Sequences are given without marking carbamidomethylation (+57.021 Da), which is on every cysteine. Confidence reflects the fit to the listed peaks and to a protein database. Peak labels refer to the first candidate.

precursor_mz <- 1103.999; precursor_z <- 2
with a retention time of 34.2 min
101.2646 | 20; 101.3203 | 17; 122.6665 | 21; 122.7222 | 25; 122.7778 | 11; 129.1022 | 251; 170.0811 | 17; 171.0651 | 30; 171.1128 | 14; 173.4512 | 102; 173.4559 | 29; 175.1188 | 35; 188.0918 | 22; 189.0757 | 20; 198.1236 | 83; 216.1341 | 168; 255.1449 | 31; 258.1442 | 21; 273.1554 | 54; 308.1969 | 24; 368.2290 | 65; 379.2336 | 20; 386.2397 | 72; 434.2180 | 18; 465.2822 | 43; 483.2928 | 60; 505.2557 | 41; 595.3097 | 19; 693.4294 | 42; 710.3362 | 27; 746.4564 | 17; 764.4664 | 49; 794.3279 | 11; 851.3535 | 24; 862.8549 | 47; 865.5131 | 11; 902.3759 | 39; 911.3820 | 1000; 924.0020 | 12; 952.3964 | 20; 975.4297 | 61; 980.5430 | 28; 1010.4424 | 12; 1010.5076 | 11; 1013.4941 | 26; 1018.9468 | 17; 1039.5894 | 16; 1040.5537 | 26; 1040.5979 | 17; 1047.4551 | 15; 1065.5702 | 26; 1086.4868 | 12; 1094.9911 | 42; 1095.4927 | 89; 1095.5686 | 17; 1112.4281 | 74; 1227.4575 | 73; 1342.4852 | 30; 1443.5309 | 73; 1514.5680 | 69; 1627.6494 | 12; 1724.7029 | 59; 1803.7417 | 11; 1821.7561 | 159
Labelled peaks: y1+ +R (175.1188), y3+ +CV (434.2180), y4+ +A (505.2557), y6+ +CE (794.3279), y7+ +G (851.3535), y8+ +T (952.3964), y9+ +C (1112.4281), y10+ +D (1227.4575), y11+ +D (1342.4852), y12+ +T (1443.5309), y13+ +A (1514.5680), y14+ +L (1627.6494), y15+ +P (1724.7029), y15++ (862.8549), y16+ +P (1821.7561), y16++ (911.3820), y17++ +K (975.4297), y18++ +S (1018.9468), y19++ +G (1047.4551), b2+ +LG (171.1128), b3+ +S (258.1442), b4+ +K (386.2397), b5+ +P (483.2928), b7+ +PL (693.4294), b8+ +A (764.4664), b9+ +T (865.5131), b10+ +D (980.5430), b11+ +D (1095.5686), y16-H2O+ (1803.7417), y16-H2O++ (902.3759), b4-H2O+ (368.2290), b5-H2O+ (465.2822), b8-H2O+ (746.4564), precursor-H2O++ (1094.9911), precursor-NH3++ (1095.4927), internal-SK-H2O (198.1236), internal-SK (216.1341), internal-GSK-H2O (255.1449), internal-GSK (273.1554), internal-PPL (308.1969), internal-PPLA (379.2336), internal-PPLATD (595.3097)
Peptide call: LGSKPPLATDDCTGCEACVR
Match confidence: confident
Other possibilities: none
Mods: only the fixed ones
Elemental formula: C88H147N27O33S3
Theoretical neutral mass: 2205.9817 Da
Bond coverage: 17 of 19
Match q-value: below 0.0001
Organism: Sulfurospirillum multivorans

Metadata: Organisms in this study: Sulfurospirillum multivorans and Sulfurospirillum cavolei NBRC 109482. Sample details: material: cells; extract: crude extract, short SDS gel cleanup. For digestion, trypsin was used. Tandem mass spectra were obtained on Orbitrap Fusion by means of HCD fragmentation.